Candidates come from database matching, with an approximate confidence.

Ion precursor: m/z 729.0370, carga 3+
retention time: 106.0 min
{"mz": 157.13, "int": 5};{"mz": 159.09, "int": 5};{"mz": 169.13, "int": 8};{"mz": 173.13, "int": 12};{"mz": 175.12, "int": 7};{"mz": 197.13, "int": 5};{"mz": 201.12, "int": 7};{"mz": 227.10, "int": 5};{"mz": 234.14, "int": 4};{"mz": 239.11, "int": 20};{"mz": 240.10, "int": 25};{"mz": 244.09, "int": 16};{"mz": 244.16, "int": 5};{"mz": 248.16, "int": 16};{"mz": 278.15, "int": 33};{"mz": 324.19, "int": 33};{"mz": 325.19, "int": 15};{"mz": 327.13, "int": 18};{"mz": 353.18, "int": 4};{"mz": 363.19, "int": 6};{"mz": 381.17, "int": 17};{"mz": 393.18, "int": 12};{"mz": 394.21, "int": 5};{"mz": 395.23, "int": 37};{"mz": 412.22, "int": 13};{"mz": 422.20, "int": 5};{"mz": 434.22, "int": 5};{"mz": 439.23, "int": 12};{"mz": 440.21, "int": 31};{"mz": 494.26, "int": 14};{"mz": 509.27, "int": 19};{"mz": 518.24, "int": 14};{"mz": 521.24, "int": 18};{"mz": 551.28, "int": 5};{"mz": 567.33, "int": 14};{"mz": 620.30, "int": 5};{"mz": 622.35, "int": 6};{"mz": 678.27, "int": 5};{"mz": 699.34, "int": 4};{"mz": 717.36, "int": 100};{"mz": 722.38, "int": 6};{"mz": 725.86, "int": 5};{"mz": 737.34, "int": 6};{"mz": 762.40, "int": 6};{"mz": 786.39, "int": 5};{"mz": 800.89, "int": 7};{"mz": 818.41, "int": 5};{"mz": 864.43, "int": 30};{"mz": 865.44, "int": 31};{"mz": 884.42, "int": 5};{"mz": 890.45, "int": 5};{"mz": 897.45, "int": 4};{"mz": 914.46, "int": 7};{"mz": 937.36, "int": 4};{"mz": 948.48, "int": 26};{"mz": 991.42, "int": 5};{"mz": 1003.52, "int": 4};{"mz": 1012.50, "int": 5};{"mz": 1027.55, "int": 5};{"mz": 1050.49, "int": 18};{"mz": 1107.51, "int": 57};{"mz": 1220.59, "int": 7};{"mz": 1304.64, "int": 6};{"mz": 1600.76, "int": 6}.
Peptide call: QQSIKPGPELGGEFPVQDMK
Confidence in the match: secure
Formula: C96H153N25O31S; Error: +0.3 ppm; Backbone bonds with an ion: 10 of 19; Species: Mus musculus; Measured neutral mass: 2184.089 Da; Order not fixed by the main ion series: Q1-K5, P6-E9, G12-E13, M19-K20
Ion assignments:
* 169.13 = internal PV-CO
* 173.13 = internal SI-CO
* 197.13 = internal PV
* 201.12 = internal SI
* 227.10 = internal PE
* 239.11 = b2-H2O+
* 240.10 = b2-NH3+
* 244.09 = internal QD
* 278.15 = y2+
* 325.19 = internal PVQ
* 327.13 = b3-NH3+
* 381.17 = internal PGPE
* 393.18 = y3+
* 439.23 = b4-H2O+
* 440.21 = b4-NH3+
* 494.26 = internal PGPEL
* 521.24 = y4+
* 551.28 = internal PGPELG
* 567.33 = b5-H2O+
* 620.30 = y5+
* 699.34 = y6-H2O+
* 717.36 = y6+
* 722.38 = b7-NH3+
* 725.86 = b14-H2O++
* 800.89 = y15++
* 864.43 = y7+
* 865.44 = y7+ M+1
* 948.48 = b9-NH3+
* 1050.49 = y9+
* 1107.51 = y10+
* 1220.59 = y11+
* 1304.64 = b13-NH3+
* 1600.76 = y15+

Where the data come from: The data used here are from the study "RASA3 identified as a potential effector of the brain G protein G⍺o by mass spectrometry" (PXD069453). Organism(s): Mus musculus. Recorded for this sample: material: whole brain lysate immunoprecipitate; treatment: anti-Gαo IP, GTPγS; dose: 100 µM nucleotide; extract: gel plug in-gel tryptic digest. The proteins had been digested by trypsin. How were the spectra acquired? On Q Exactive Plus, using HCD.